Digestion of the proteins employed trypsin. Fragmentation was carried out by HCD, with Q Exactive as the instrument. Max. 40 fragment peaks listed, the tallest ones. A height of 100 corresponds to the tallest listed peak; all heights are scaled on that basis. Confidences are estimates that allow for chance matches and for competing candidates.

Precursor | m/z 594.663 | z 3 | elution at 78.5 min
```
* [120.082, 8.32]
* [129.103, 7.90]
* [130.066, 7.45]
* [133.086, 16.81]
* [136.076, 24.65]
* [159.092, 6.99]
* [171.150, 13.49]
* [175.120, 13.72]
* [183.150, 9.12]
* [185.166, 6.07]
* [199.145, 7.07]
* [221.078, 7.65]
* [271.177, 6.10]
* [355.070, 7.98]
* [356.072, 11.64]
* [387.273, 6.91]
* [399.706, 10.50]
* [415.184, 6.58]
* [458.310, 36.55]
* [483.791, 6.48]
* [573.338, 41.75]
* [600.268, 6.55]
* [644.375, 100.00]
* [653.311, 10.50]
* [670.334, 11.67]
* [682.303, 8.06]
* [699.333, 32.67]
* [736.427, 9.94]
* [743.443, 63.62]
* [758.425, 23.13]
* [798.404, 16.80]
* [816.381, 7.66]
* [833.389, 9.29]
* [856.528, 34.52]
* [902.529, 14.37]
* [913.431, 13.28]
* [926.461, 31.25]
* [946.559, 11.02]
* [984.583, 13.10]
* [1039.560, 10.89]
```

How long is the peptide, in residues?
Its length is 17 residues.

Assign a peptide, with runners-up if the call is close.
#1 VVGQDEAVQLVADAVIR	very high, 99%

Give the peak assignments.
171.150: a(2)
175.120: y(1)
199.145: b(2)
271.177: y(2)-NH3
387.273: y(3)
415.184: int DEAV
458.310: y(4)
483.791: y(9)-H2O^2
573.338: y(5)
644.375: y(6)
682.303: b(7)-NH3
699.333: b(7)
743.443: y(7)
798.404: b(8)
856.528: y(8)
926.461: b(9)
984.583: y(9)

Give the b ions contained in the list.
b2, b7, b8 and b9.